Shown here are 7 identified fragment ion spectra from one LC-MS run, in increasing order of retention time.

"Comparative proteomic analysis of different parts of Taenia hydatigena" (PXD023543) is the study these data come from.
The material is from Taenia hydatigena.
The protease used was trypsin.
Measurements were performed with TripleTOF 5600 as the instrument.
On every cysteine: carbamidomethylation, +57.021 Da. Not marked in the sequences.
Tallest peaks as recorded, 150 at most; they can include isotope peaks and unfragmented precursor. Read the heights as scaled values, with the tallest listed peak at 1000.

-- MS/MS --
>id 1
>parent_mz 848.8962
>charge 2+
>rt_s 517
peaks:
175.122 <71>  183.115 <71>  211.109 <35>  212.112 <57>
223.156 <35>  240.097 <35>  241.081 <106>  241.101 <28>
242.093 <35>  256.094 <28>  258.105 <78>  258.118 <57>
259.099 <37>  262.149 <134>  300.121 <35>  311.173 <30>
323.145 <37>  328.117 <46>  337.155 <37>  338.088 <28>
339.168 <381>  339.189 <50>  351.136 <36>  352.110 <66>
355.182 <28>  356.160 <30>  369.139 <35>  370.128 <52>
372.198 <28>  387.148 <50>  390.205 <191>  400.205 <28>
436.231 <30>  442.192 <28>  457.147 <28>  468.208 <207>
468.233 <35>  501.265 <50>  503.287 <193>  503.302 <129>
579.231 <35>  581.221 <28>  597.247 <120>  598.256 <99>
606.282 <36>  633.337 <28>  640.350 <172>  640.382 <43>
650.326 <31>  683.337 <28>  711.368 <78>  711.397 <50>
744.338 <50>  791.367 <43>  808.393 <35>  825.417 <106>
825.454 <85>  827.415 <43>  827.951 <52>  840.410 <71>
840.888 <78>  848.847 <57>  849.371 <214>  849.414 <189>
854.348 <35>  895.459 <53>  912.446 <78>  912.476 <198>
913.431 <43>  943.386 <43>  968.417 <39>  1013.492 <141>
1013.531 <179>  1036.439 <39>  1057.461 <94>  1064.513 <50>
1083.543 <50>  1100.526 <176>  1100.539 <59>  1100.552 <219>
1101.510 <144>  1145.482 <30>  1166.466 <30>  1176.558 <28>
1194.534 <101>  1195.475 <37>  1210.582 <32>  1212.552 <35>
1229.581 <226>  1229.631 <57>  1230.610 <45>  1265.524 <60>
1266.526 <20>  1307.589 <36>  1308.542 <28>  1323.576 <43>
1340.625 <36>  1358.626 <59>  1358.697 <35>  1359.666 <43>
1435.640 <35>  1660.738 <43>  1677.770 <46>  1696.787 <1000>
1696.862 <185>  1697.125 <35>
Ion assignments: 175.122: y1 +R | 262.149: y2 +S | 390.205: y3 +Q | 503.287: y4 +L | 640.350: y5 +H | 711.397: y6 +A | 825.417: y7 +N | 912.476: y8 +S | 1013.531: y9 +T | 1100.539: y10 +S | 1229.581: y11 +E | 1358.626: y12 +E | 211.109: b2 +[Gln->pyro-Glu]-QV | 339.168: b3 +Q | 468.208: b4 +E | 597.247: b5 +E | 1057.461: b10 | 1307.589: b12 +HL | 1435.640: b13 +Q | 372.198: y3-H2O | 808.393: y7-NH3 | 1212.552: y11-NH3 | 606.282: y11-H2O^2+ | 1340.625: y12-H2O | 579.231: b5-H2O | 854.348: b8-H2O | 183.115: a2 | 311.173: a3 | 1696.787: prec | 323.145: int(NAH) | 369.139: int(QEE-H2O) | 387.148: int(QEE) | 436.231: int(NAHL)
Leading candidate: [Gln->pyro-Glu]-QVQEESTSNAHLQSR 99%
Mods: cyclisation to pyroglutamate on the N-terminus; Formula: C68H109N23O28; Calculated mass: 1695.7812 Da

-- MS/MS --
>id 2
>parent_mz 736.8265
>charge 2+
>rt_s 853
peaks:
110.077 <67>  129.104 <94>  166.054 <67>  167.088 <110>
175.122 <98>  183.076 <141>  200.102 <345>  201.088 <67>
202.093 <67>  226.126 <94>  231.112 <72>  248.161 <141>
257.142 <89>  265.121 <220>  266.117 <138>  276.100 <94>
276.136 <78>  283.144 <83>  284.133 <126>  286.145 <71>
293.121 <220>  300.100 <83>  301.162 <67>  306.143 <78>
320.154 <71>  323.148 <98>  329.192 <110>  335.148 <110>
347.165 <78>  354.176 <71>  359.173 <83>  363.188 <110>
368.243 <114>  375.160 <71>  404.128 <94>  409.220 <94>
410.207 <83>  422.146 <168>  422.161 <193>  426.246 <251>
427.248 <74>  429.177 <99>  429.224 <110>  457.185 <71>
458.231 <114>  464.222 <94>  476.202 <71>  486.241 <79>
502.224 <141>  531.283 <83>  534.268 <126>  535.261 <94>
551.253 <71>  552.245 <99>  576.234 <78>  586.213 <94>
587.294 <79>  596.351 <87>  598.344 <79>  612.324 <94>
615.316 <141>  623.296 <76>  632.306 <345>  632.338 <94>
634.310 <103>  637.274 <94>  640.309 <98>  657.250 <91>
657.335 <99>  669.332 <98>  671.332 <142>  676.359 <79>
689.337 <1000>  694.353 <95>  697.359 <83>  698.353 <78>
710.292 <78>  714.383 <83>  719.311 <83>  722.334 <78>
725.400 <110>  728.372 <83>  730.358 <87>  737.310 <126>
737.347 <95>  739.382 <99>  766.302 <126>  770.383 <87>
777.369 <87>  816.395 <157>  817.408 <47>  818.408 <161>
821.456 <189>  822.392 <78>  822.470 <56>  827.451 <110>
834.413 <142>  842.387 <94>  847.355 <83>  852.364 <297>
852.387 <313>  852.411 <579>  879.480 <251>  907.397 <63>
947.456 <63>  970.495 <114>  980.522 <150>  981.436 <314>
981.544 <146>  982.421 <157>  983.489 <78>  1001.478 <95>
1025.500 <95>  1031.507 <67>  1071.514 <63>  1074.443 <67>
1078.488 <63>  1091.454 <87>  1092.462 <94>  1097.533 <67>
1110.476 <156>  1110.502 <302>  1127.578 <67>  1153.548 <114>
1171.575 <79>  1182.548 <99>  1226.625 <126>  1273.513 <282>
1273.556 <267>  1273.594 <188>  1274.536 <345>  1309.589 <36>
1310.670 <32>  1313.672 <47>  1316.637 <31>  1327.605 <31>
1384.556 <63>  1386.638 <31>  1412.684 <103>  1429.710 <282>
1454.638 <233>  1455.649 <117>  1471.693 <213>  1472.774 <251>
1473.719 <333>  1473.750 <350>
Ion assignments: 175.122: y1 +R | 335.148: y2 +C | 535.261: y4 +SI | 632.306: y5 +P | 689.337: y6 +G | 852.411: y7 +Y | 981.436: y8 +E | 1110.476: y9 +E | 1273.556: y10 +Y | 637.274: y10^2+ | 200.102: b2 +AQ | 671.332: y6-H2O | 1092.462: y9-H2O | 1384.556: y11-NH3 | 183.076: b2-NH3 | 766.302: b6-H2O
Leading candidate: AQYEEYGPSICR 99%
Mods: only the fixed ones; Formula: C63H93N17O22S; Calculated mass: 1471.6402 Da

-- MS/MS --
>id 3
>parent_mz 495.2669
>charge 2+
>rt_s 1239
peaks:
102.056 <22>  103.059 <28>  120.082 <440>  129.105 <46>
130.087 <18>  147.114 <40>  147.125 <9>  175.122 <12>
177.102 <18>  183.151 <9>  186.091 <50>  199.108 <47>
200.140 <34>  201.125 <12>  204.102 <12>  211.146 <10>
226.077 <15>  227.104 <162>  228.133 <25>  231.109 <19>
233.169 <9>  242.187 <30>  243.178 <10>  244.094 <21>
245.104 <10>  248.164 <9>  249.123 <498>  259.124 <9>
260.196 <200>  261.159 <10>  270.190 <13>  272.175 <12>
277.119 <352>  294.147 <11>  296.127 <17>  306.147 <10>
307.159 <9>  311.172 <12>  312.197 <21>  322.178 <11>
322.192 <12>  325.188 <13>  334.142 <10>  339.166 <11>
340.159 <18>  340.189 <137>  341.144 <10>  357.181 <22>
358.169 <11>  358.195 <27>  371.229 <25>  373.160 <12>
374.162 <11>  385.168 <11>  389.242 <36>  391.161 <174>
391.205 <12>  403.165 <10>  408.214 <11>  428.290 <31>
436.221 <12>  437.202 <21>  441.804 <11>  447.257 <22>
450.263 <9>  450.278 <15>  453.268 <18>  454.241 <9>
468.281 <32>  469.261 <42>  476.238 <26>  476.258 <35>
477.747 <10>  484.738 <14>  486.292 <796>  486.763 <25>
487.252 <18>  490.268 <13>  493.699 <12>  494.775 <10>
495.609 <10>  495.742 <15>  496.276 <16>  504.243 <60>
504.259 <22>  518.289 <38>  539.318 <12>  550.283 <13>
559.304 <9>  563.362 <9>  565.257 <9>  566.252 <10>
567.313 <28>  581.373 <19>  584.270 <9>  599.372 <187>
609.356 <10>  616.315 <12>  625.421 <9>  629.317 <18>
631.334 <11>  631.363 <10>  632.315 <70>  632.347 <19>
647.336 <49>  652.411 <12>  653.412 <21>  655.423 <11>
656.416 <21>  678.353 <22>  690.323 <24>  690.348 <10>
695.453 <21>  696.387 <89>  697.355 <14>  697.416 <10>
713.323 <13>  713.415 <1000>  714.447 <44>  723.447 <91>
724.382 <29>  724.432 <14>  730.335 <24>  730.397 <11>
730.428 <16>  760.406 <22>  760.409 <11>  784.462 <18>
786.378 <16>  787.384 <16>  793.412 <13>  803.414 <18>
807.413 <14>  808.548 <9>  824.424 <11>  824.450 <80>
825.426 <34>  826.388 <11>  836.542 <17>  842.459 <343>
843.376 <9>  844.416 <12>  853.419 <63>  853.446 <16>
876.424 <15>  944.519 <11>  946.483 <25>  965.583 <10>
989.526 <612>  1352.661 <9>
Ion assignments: 147.114: y1 +K | 260.196: y2 +L | 389.242: y3 +E | 486.292: y4 +P | 599.372: y5 +L | 713.415: y6 +N | 842.459: y7 +E | 277.119: b2 +FE | 391.161: b3 +N | 504.243: b4 +L | 730.335: b6 +PE | 130.087: y1-NH3 | 242.187: y2-H2O | 371.229: y3-H2O | 468.281: y4-H2O | 469.261: y4-NH3 | 581.373: y5-H2O | 696.387: y6-NH3 | 824.450: y7-H2O | 584.270: b5-NH3 | 713.323: b6-NH3 | 825.426: b7-H2O | 826.388: b7-NH3 | 249.123: a2 | 486.763: prec-NH3^2+ | 989.526: prec | 199.108: int(PE-CO) | 200.140: int(NL-CO) | 227.104: int(PE) | 228.133: int(NL) | 244.094: int(EN) | 325.188: int(NLP) | 453.268: int(LPEL) | 102.056: imm. E | 120.082: imm. F
Leading candidate: FENLPELK 99%
Mods: none; Formula: C46H72N10O14; Calculated mass: 988.5229 Da

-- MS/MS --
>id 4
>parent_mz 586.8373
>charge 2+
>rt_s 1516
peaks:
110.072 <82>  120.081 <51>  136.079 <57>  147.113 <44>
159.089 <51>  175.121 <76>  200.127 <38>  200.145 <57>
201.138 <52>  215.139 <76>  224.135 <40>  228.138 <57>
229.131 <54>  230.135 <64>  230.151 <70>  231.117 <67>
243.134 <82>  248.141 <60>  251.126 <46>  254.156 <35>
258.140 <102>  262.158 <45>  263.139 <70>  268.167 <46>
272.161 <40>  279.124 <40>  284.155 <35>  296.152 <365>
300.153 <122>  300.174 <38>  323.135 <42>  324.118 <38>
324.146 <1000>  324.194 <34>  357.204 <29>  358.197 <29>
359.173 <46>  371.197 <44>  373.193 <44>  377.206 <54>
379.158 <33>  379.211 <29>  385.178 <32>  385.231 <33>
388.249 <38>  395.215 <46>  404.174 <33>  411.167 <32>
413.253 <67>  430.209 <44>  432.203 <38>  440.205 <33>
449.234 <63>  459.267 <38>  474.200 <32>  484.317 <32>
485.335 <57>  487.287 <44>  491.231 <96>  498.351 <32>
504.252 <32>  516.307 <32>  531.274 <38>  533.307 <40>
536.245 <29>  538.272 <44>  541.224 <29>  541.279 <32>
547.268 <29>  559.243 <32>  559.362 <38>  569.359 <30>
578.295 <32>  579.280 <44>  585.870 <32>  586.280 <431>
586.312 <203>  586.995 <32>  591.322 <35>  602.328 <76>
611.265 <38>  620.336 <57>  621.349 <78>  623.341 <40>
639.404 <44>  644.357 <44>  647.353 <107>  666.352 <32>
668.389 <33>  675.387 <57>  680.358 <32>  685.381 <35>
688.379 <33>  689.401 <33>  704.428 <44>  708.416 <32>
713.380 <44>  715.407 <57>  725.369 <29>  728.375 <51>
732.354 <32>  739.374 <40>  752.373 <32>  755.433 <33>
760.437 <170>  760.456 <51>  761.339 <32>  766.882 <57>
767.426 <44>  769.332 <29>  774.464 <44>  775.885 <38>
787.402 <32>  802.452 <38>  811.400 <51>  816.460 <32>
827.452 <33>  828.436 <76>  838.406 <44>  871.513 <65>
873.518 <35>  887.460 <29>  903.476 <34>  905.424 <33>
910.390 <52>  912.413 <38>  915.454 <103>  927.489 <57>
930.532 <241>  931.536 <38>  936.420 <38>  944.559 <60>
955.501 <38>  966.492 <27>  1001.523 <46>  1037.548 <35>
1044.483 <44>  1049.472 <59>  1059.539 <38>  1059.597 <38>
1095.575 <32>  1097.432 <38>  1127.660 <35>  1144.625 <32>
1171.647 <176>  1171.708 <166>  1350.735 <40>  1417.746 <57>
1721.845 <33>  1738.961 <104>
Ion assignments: 147.113: y1 +K | 388.249: y3 +LQ | 516.307: y4 +Q | 647.353: y5 +M | 760.437: y6 +I | 873.518: y7 +I | 930.532: y8 +G | 1059.597: y9 +E | 243.134: b2 +IE | 300.153: b3 +G | 258.140: y2-NH3 | 767.426: b7-H2O | 215.139: a2 | 272.161: a3 | 931.536: y8 iso1
Leading candidate: IEGIIMQLQK 99%
Mods: none; Formula: C52H93N13O15S; Calculated mass: 1171.6635 Da

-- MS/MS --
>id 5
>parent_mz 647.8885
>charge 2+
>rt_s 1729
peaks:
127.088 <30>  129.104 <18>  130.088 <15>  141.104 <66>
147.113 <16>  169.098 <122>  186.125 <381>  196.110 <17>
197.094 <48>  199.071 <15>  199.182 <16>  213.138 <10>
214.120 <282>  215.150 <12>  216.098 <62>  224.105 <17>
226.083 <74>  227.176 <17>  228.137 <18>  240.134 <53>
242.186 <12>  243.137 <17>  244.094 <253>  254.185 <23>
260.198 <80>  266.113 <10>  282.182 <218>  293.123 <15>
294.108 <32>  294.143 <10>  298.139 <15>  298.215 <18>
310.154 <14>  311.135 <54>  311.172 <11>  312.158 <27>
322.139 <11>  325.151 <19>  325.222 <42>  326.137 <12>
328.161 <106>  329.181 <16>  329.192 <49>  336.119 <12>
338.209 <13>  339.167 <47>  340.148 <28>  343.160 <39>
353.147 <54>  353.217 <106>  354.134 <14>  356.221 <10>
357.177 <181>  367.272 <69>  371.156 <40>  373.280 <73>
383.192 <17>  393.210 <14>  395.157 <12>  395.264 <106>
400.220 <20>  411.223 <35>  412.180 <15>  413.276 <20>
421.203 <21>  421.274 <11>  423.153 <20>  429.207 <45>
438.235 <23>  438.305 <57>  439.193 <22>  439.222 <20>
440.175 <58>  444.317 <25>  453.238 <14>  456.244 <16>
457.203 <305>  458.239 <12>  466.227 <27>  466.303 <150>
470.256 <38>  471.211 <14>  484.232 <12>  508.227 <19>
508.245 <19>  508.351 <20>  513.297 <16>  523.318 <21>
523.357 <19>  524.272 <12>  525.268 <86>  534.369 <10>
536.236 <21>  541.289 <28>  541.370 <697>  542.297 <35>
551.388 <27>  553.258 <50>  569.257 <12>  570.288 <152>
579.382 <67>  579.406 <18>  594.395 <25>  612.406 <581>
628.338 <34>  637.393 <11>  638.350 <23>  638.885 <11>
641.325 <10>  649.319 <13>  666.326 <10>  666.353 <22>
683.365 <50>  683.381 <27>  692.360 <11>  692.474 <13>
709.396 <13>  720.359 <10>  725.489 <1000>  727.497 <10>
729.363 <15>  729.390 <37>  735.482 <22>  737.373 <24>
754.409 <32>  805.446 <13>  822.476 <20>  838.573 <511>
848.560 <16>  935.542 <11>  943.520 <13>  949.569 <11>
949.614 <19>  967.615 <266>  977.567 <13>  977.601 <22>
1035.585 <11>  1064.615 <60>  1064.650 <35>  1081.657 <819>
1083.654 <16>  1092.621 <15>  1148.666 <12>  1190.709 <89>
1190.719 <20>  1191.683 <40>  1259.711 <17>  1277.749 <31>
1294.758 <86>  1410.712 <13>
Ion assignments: 147.113: y1 +K | 260.198: y2 +L | 373.280: y3 +L | 444.317: y4 +A | 541.370: y5 +P | 228.137: b2 +NI | 754.409: b7 | 1035.585: b10 +PAL | 1148.666: b11 +L | 130.088: y1-NH3 | 242.186: y2-H2O | 325.151: b3-NH3 | 638.885: prec-H2O^2+
Leading candidate: NINEIIGPALLK 85%
Mods: none; Formula: C59H103N15O17; Calculated mass: 1293.7656 Da

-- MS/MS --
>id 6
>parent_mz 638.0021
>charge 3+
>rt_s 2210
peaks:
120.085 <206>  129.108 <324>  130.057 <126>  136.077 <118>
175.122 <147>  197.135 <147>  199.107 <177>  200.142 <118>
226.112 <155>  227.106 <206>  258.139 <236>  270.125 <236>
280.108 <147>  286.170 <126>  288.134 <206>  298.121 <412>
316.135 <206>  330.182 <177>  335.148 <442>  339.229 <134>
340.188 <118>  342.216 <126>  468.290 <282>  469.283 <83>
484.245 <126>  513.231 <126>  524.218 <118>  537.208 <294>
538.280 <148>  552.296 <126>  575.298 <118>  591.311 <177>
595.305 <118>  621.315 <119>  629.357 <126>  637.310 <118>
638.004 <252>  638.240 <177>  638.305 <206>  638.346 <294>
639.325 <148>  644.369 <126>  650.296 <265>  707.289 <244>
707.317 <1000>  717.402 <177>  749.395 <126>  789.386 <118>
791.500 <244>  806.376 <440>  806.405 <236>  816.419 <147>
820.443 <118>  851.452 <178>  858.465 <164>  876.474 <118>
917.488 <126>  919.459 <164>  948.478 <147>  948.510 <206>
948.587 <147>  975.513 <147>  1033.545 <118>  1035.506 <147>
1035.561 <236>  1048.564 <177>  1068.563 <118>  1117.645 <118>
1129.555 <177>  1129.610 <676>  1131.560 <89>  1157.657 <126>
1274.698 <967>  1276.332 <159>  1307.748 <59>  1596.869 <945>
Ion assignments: 175.122: y1 +R | 335.148: y2 +C | 537.208: y4 +SD | 650.296: y5 +L | 707.317: y6 +G | 919.459: y8 +VI | 1129.610: y10 +PI | 629.357: y11^2+ +K | 1596.869: y14 +PEL | 316.135: b2 +EW | 298.121: b2-H2O | 524.218: b4-H2O | 975.513: b8-H2O | 288.134: a2 | 638.004: prec^3+ | 340.188: int(PEL)
Leading candidate: EWPELKPIVIGLSDCR 95%
Mods: only the fixed ones; Formula: C86H138N22O25S; Calculated mass: 1910.9924 Da

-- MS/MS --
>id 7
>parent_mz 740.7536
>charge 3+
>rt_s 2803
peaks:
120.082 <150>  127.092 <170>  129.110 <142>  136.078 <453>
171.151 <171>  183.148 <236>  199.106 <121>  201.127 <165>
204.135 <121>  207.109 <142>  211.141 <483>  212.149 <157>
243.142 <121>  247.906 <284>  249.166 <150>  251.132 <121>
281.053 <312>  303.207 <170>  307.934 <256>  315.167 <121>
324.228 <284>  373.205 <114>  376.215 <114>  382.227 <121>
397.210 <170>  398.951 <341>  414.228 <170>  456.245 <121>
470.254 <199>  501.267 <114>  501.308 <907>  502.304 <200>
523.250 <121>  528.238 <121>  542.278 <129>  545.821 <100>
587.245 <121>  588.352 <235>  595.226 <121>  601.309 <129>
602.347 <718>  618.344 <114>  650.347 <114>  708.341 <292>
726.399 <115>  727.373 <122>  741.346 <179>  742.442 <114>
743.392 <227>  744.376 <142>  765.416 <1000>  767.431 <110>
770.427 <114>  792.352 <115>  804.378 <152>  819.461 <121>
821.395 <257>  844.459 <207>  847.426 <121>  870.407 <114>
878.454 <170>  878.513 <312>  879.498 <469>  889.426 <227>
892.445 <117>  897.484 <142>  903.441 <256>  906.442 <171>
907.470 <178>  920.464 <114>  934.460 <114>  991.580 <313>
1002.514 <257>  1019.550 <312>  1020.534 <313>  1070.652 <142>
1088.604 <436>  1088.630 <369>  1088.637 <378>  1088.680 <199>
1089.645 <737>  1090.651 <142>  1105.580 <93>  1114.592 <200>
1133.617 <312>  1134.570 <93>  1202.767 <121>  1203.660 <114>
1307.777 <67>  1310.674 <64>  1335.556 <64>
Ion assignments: 204.135: y2 +GK | 303.207: y3 +V | 501.308: y5 +PT | 602.347: y6 +T | 765.416: y7 +Y | 878.513: y8 +I | 991.580: y9 +L | 1088.637: y10 +P | 501.267: b5 | 743.392: b7 +LE | 906.442: b8 +Y | 1019.550: b9 +L | 889.426: b8-NH3 | 1002.514: b9-NH3 | 171.151: a2 | 315.167: int(SNL) | 324.228: int(LLP) | 136.078: imm. Y
Leading candidate: VVTSNLEYLLPLIYTPTVGK 99%
Mods: none; Formula: C105H170N22O30; Calculated mass: 2219.2453 Da